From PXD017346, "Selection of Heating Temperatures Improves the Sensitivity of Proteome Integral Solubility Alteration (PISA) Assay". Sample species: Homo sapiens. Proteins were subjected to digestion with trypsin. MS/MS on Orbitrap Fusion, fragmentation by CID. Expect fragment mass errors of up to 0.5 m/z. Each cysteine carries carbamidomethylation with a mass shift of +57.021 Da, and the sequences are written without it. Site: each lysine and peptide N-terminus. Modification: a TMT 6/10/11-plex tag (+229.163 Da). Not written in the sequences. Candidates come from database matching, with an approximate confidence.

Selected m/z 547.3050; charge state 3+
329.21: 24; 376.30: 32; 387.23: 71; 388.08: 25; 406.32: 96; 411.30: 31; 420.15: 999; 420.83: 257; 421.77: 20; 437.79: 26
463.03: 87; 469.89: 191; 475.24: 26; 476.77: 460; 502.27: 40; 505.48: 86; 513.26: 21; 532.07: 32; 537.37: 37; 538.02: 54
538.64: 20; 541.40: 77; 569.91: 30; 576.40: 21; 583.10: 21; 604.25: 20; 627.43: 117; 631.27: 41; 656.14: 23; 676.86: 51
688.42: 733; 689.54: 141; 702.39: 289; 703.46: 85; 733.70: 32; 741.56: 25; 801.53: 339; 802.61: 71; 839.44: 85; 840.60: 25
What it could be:
1) VFPEHIGEDVLR - firm
Mods: only the fixed ones | Formula: C72[13C]4H119N18[15N]O21 | Theoretical neutral mass: 1638.8932 Da | Error: -0.0 ppm | Explained intensity: 80% | Bonds covered: 8 of 11 | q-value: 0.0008 | Neutral mass: 1638.893 Da
Assignments: 420.15 = b5++, 688.42 = y6, 476.77 = b6++, 801.53 = y7, 702.39 = b4, 469.89 = y8++, 689.54 = y6 M+1, 627.43 = b9++, 505.48 = b7++, 839.44 = b5, 703.46 = b4 M+1, 802.61 = y7 M+1, 387.23 = y3, 676.86 = b10++, 631.27 = y5, 502.27 = y4, 569.91 = b8++, 840.60 = b5 M+1, 388.08 = y3 M+1, 329.21 = b1